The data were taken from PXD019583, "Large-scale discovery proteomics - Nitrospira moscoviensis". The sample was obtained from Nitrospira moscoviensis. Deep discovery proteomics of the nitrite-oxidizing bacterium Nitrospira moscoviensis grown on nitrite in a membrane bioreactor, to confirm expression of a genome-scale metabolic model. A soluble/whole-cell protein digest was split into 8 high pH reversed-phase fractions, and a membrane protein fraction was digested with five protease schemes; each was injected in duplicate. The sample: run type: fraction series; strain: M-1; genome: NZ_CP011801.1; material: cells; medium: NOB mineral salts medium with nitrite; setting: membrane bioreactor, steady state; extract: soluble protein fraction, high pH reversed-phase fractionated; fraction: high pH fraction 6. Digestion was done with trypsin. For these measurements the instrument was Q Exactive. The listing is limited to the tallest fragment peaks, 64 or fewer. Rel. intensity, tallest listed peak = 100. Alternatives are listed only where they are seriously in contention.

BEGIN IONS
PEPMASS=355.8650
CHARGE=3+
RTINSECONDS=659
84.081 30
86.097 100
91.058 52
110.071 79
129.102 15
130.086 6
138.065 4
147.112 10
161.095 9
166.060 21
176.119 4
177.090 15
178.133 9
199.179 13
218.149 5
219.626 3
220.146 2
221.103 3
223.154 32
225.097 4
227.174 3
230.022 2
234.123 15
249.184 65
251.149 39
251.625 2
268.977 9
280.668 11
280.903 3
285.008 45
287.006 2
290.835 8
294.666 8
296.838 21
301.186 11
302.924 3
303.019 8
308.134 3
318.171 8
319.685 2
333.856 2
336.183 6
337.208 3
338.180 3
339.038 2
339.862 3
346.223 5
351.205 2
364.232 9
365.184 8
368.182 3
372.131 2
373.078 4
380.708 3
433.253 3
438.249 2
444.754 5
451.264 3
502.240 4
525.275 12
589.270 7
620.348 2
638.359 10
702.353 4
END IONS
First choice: LHILSHM[Oxidation]AK, 99%
Modifications: oxidation on M7 | Formula: C47H80N14O12S | Matched intensity: 51% | Organism: Nitrospira moscoviensis | Observed mass: 1064.573 Da
Explained peaks: imm(L/I) 86.097, imm(H) 110.071, b2 251.149, a2 223.154, imm(K-NH3) 84.081, y1-H2O 129.102, y5-CH4SO 525.275, y3-CH4SO 301.186, y1 147.112, y6-CH4SO 638.359, b3 364.232, y3 365.184, y8+++ 318.171, y5 589.270, y1-NH3 130.086, b3-H2O 346.223, y2 218.149, y4 502.240, y6 702.353, int. HILS 451.264, y4-CH4SO++ 219.626, int. LSH 338.180, y4++ 251.625, b6++ 351.205, int. SHM[Oxidation] 372.131